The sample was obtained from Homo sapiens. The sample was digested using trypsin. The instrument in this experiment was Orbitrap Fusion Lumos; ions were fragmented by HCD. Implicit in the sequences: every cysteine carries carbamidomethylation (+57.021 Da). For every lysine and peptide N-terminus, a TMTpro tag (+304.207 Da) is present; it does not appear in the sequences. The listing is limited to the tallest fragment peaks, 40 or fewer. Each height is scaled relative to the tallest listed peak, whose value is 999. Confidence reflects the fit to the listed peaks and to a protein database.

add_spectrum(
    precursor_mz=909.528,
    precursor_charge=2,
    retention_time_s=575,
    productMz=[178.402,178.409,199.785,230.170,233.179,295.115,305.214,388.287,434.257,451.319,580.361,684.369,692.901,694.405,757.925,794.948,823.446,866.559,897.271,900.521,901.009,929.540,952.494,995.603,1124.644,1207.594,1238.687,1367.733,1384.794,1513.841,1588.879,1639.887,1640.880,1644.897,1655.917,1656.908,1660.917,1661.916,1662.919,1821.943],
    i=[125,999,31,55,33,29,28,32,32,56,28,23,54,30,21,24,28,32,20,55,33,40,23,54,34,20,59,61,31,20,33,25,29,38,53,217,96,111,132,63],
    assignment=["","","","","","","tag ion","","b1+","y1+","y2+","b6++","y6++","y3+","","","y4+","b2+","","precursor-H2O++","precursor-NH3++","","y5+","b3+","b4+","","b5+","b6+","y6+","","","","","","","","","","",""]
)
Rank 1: EKEENEK
Certainty: confident
Alternatives: -
Modifications: only the fixed ones
Calculated monoisotopic mass: 1817.0352 Da
Intensity explained: 23%
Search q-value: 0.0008
Order not shown by the fragments: none